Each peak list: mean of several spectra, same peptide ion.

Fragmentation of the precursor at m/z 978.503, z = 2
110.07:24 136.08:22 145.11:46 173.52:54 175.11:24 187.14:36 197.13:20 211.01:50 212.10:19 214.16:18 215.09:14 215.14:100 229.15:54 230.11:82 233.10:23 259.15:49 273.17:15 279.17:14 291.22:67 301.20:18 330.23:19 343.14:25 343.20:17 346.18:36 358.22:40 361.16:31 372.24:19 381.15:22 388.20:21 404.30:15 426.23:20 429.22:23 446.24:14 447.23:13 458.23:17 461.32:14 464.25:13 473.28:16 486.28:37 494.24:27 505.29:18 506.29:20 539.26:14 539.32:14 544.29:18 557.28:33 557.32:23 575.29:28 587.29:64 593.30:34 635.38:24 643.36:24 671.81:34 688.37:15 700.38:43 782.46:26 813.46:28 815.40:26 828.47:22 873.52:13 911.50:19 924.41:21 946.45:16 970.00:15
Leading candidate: [iTRAQ4plex]-NVQAEEMVEFSSGLK[iTRAQ4plex]
ID confidence: 99%
Could also be: -
Modified residues: an iTRAQ 4-plex tag on the N-terminus and an iTRAQ 4-plex tag on K15; Elemental formula: C79[13C]6H138N20[15N]2O28S; Theoretical neutral mass: 1954.9914 Da; Matched intensity: 24%; Cleavages seen: 12 of 14
Matched peaks: cleaved tag at 145.11; b1 at 259.15; y1 at 291.22; a2 at 330.23; b2 at 358.22; y2 at 404.30; y3 at 461.32; b3 at 486.28; b4 at 557.32; y5 at 635.38; y6 at 782.46; b6 at 815.40; y7 at 911.50; b7 at 946.45; parent-NH3^2+ at 970.00

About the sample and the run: The sample was prepared from Plasmodium falciparum. Frag. method: HCD.